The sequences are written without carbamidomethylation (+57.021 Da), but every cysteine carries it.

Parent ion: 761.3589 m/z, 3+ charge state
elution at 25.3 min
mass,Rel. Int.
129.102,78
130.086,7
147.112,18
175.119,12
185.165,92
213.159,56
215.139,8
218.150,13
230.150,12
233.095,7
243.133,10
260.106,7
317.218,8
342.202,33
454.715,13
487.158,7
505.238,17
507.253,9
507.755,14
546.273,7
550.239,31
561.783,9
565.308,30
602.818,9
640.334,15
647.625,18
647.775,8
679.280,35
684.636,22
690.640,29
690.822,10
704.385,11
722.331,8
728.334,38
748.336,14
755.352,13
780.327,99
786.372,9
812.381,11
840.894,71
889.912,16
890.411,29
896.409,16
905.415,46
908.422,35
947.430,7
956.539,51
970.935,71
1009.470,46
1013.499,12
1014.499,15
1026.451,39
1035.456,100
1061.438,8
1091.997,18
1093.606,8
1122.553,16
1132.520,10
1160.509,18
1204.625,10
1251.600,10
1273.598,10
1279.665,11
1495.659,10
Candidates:
* VLEMEGKDEEITKTESQCR 99%
PTMs: only the fixed ones
Molecular formula: C92H156N26O37S2
Precursor error: -0.8 ppm
Intensity explained: 72%
Bonds covered: 16 of 18
Protein: Filamin-A-interacting protein 1 (FILIP1, Q7Z7B0)
Protein's organism: Homo sapiens
Precursor neutral mass: 2281.055 Da
Stretches of unproven order: S16-C18
Peak annotations:
175.119  y1
185.165  a2
213.159  b2
215.139  int IT
230.150  int TK
243.133  int LE
342.202  b3
454.715  y7++
505.238  y8++
550.239  y4
561.783  y9++
647.625  y16+++
679.280  y5
690.640  y17+++
690.822  y11++
728.334  y18+++
748.336  y12++
755.352  precursor-H2O+++
780.327  y6
812.381  y13++
840.894  y14++
890.411  y7-H2O
896.409  y15-H2O++
905.415  y15++
908.422  y7
970.935  y16++
1009.470  y8
1026.451  y17-H2O++
1035.456  y17++
1091.997  y18++
1122.553  y9
1132.520  a10
1160.509  b10
1251.600  y10
1273.598  b11
1495.659  y12

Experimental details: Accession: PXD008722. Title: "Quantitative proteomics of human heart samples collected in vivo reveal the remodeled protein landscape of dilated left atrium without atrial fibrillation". The specimen is from Homo sapiens. Recorded for this sample: material: right atrium biopsy; clinical group: mitral valve regurgitation; fraction: 2. The digesting enzyme was trypsin. For these measurements the instrument was Q Exactive and fragmentation was done by HCD.